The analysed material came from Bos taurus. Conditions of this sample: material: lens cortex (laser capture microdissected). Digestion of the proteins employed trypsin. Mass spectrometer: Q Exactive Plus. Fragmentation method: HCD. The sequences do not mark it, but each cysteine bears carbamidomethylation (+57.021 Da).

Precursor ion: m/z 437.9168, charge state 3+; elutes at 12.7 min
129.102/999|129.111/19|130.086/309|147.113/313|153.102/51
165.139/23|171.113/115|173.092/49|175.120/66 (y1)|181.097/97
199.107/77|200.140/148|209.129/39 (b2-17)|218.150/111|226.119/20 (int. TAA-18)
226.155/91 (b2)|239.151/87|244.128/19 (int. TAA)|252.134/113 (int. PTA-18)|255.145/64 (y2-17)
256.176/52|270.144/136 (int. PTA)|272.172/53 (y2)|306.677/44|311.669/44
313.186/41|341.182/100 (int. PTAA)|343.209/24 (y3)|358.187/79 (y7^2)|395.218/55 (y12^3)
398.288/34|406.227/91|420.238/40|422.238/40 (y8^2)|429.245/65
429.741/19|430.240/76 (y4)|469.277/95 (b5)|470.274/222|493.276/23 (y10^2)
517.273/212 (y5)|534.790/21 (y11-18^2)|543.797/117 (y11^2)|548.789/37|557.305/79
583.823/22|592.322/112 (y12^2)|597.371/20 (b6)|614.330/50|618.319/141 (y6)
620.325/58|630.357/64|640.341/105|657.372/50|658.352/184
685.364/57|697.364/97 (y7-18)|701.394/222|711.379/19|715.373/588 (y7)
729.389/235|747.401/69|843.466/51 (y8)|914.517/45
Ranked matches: {"KPTAAKPTSSAPR": "firm"}
Modifications: none; Chemical formula: C56H98N18O18; Monoisotopic mass: 1310.7306 Da; Matched intensity: 36%; Bond coverage: 11 of 12; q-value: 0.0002; From protein: Microtubule-associated protein 4 (MAP4, P36225); Location: 853-865; Taxon: Bos taurus; Observed mass: 1310.729 Da